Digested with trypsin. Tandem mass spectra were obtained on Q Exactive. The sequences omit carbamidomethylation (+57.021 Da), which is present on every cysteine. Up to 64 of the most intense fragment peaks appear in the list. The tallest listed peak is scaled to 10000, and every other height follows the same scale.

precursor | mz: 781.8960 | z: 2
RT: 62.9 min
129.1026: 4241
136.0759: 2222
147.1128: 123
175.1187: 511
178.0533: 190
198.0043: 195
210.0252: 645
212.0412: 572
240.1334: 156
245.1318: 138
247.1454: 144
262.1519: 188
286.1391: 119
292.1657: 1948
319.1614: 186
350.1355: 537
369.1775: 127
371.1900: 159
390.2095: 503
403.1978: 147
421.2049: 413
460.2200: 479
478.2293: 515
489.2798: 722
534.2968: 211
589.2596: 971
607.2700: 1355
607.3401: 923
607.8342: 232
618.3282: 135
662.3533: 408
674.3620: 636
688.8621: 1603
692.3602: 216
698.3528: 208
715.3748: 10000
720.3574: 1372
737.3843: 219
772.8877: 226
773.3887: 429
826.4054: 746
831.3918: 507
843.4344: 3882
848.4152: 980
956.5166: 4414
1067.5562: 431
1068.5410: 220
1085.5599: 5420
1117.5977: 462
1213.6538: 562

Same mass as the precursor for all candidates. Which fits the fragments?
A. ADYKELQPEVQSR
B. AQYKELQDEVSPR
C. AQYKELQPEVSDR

A, namely ADYKELQPEVQSR.

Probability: 0.99
Peaks accounted for:
Y immonium: 136.0759
y1: 175.1187
y2: 262.1519
internal YK: 292.1657
b3: 350.1355
internal ELQ: 371.1900
y3: 390.2095
b4-H2O: 460.2200
b4: 478.2293
y4: 489.2798
internal YKEL: 534.2968
b5-H2O: 589.2596
b5: 607.2700
y11++: 688.8621
a6: 692.3602
y6-NH3: 698.3528
y6: 715.3748
b6: 720.3574
precursor-H2O++: 772.8877
precursor-NH3++: 773.3887
y7-NH3: 826.4054
b7-NH3: 831.3918
y7: 843.4344
b7: 848.4152
y8: 956.5166
y9-H2O: 1067.5562
y9-NH3: 1068.5410
y9: 1085.5599
y10: 1213.6538